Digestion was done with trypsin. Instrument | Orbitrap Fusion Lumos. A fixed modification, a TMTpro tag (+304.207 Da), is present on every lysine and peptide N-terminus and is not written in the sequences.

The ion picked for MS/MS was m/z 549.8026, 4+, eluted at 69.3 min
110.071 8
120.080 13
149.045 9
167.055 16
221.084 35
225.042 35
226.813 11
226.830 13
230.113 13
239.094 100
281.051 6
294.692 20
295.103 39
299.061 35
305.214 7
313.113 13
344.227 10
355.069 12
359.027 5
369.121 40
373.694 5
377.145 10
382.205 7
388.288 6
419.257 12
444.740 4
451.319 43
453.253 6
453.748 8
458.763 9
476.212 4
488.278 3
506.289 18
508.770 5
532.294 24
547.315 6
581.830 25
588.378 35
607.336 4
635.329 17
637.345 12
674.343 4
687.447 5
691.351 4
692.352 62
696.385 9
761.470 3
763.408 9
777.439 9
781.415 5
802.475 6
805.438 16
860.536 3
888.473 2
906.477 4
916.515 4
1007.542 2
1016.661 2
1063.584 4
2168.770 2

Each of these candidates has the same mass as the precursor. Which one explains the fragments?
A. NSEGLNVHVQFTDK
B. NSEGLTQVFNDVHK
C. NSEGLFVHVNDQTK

Answer: B

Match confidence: secure, 99%
Peak assignments: 451.32 y1, 588.38 y2, 294.69 y2 2+, 687.45 y3, 344.23 y3 2+, 802.48 y4, 916.52 y5, 458.76 y5 2+, 1063.58 y6, 532.29 y6 2+, 581.83 y7 2+, 696.39 y9 2+, 419.26 b1, 506.29 b2, 635.33 b3, 692.35 b4, 805.44 b5, 906.48 b6, 637.35 y8-NH3 2+, 488.28 b2-H2O, 674.34 b4-H2O, 888.47 b6-H2O, 607.34 a3, 777.44 a5, 230.11 int TQ, 377.15 int FND, 476.21 int VFND, 110.07 Imm-H, 120.08 Imm-F, 305.21 intact tag